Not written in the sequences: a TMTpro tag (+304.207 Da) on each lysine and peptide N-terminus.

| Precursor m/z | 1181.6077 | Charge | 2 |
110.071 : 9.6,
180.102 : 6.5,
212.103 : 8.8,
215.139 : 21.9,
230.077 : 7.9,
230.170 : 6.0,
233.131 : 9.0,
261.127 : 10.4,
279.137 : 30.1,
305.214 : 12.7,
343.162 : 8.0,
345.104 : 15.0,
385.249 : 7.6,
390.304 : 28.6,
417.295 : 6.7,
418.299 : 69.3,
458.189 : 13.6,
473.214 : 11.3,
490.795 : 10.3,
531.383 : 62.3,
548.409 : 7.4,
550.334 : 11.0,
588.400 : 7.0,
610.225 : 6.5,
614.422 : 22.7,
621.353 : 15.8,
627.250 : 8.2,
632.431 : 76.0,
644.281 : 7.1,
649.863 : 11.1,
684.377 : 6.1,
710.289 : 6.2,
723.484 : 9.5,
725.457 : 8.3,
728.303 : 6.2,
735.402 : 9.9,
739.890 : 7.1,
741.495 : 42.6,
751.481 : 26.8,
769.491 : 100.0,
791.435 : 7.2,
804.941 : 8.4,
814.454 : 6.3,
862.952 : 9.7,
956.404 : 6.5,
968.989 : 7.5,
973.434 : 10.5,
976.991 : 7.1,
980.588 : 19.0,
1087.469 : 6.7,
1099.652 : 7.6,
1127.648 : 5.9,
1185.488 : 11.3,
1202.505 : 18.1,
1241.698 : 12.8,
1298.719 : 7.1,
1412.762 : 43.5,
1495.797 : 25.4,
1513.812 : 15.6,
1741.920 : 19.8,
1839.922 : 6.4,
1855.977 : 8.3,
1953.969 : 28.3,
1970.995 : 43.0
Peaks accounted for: 279.137 = y2, 418.299 = b1, 531.383 = b2, 632.431 = b3, 769.491 = b4, 980.588 = b6, 1127.648 = b7, 1241.698 = b8, 1298.719 = b9, 649.863 = b9^2, 1412.762 = b10, 1513.812 = b11, 1741.920 = b13, 1855.977 = b14, 1970.995 = b15, 215.139 = y2-64, 261.127 = y2-18, 614.422 = b3-18, 751.481 = b4-18, 1495.797 = b11-18, 804.941 = b12-18^2, 862.952 = b13-17^2, 1953.969 = b15-17, 976.991 = b15-18^2, 390.304 = a1, 741.495 = a4, 212.103 = int(PN), 230.077 = int(DN), 343.162 = int(LDN), 345.104 = int(DND), 458.189 = int(LDND), 473.214 = int(PNFN), 644.281 = int(PNFNGN), 110.071 = imm. H, 305.214 = cleaved tag
Leading candidate: IITHPNFNGNTLDNDIM[+15.9949]L
P(correct): 99%
Not ruled out: none in contention
Molecular formula: C97[13C]7H165N25[15N]2O33S
Precursor mass error: +2.1 ppm
Share of listed intensity explained: 78%
Bond coverage: 14 of 17
Observed mass: 2361.201 Da
Peptide ends: one end was not made by the enzyme

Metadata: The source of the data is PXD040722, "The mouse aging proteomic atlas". Species: Mus musculus. Recorded for this sample: strain: C57BL/6J; genotype: wild type; mixed in run: ages 6, 15, 24 and 30 months. Protein cleavage by trypsin. The instrument was Orbitrap Fusion Lumos.